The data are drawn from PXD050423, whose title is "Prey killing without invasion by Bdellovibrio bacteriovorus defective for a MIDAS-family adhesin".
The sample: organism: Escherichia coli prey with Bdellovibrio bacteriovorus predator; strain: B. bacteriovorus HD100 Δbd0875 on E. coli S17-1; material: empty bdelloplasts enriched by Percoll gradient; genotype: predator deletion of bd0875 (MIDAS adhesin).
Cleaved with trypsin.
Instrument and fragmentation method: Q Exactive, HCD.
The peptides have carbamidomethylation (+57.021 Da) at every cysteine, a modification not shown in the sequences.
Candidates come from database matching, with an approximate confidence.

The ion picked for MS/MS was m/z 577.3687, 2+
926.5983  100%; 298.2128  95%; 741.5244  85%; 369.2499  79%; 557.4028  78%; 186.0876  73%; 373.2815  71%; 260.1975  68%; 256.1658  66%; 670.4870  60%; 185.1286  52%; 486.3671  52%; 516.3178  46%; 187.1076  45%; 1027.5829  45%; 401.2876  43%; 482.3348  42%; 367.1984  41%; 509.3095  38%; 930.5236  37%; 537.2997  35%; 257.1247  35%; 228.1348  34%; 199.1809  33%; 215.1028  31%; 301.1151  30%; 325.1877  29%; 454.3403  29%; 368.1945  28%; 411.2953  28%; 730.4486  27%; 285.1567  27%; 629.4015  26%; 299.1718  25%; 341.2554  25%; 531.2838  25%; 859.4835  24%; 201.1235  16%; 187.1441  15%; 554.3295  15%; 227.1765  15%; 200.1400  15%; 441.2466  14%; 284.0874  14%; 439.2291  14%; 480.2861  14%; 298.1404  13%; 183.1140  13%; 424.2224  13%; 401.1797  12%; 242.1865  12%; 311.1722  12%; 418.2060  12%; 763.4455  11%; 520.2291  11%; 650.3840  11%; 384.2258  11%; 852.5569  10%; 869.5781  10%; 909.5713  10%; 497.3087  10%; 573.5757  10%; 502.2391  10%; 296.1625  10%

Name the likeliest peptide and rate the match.
GGIGQALALLLK 99%

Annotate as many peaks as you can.
260.1975 y2, 373.2815 y3, 486.3671 y4, 557.4028 y5, 670.4870 y6, 741.5244 y7, 869.5781 y8, 926.5983 y9, 228.1348 b3, 285.1567 b4, 242.1865 y2-H2O, 852.5569 y8-NH3, 909.5713 y9-NH3, 763.4455 b9-H2O, 200.1400 a3, 256.1658 int(ALA), 257.1247 int(GQA), 298.2128 int(LAL), 299.1718 int(IGQ), 369.2499 int(ALAL), 384.2258 int(QALA), 411.2953 int(LALL)

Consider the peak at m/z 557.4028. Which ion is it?
At m/z 557.4028: y5, corresponding to the last 5 residues (ALLLK), charge 1+.

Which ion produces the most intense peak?
You are looking at y9 at m/z 926.5983, which corresponds to the last 9 residues (GQALALLLK), charge 1+.

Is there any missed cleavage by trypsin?
Zero missed sites.

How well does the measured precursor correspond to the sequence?
Expected m/z 577.3688; deviation -0.2 ppm.